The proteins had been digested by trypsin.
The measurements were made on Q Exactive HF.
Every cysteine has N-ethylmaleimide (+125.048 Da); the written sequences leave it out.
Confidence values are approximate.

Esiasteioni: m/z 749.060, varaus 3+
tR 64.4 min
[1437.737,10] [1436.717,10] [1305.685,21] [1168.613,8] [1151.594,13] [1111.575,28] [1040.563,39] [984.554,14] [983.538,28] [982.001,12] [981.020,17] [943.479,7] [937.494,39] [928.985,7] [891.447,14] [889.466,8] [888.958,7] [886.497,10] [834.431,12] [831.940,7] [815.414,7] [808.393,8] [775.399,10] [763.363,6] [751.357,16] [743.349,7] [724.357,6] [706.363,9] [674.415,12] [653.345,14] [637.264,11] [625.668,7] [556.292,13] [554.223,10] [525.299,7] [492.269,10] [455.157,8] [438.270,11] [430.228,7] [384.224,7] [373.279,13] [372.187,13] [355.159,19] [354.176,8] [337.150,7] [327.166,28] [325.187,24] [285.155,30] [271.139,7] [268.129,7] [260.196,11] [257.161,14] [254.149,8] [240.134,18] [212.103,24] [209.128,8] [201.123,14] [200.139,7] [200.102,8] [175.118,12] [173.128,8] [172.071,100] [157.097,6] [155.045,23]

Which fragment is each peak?
b2-NH3 (155.045) | b2 (172.071) | internal LS-CO (173.128) | internal LS (201.123) | internal PN (212.103) | a3 (257.161) | y2 (260.196) | b3-NH3 (268.129) | b3 (285.155) | internal PNL (325.187) | b4-H2O (354.176) | b4-NH3 (355.159) | b4 (372.187) | y3 (373.279) | internal PNLL (438.270) | y9++ (492.269) | y12++ (653.345) | y6 (674.415) | y14++ (775.399) | y15++ (831.940) | y8 (886.497) | y16++ (888.958) | y16++ isotope (889.466) | y17-NH3++ (928.985) | y17++ (937.494) | y18++ (981.020) | y9 (983.538) | y10 (1040.563) | y11-NH3 (1151.594) | y11 (1168.613) | y12 (1305.685) | y13 (1436.717)

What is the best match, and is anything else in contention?
GNLSPNLLMHQGPPDTAELIK (99%)

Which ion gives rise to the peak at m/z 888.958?
It is y16++ at m/z 888.958: the last 16 residues (NLLMHQGPPDTAELIK), charge 2+.

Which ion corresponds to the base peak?
The ion observed at m/z 172.071 is b2. It represents the first 2 residues (GN), charge 1+.